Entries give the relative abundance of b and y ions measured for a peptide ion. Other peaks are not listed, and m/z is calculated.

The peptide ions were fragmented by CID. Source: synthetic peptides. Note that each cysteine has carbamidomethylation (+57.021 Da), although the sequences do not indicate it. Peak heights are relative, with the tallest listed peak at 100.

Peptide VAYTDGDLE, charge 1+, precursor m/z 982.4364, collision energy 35
835.383;100 = b8
722.299;52 = b7
812.331;52 = y7
649.268;26 = y6
550.251;17 = b5
548.220;10 = y5
607.272;6 = b6
435.224;4 = b4
433.193;3 = y4
883.368;3 = y8
334.176;2 = b3

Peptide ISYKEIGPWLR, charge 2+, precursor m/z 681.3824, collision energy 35
628.357;100 = y5
870.483;96 = y7
741.441;66 = y6
624.840;59 = y10²⁺
581.324;54 = y9²⁺
499.793;38 = y8²⁺
734.408;37 = b6
571.335;35 = y4
621.324;34 = b5
998.578;14 = y8
492.282;13 = b4
791.430;13 = b7
1161.641;6 = y9
1187.646;5 = b10
474.282;4 = y3
594.327;4 = b10²⁺
288.203;3 = y2
371.224;3 = y6²⁺
1074.562;3 = b9
364.187;2 = b3
537.785;2 = b9²⁺
1248.674;2 = y10

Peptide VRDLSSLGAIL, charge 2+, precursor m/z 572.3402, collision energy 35
506.793;100 = b10²⁺
899.495;49 = b9
450.251;30 = b9²⁺
245.186;8 = y2
771.436;8 = b7
484.288;6 = b4
1012.579;5 = b10
373.245;2 = y4
486.329;2 = y5
658.352;2 = b6
828.457;2 = b8
256.177;1 = b2
522.806;1 = y10²⁺
660.393;1 = y7

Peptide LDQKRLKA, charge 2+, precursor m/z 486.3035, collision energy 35
441.780;100 = b7²⁺
372.248;53 = y6²⁺
429.761;19 = y7²⁺
754.457;8 = b6
615.430;7 = y5
743.489;5 = y6
218.150;3 = y2
229.118;3 = b2
321.190;3 = b5²⁺
357.177;3 = b3
641.373;3 = b5
331.234;2 = y3
377.732;2 = b6²⁺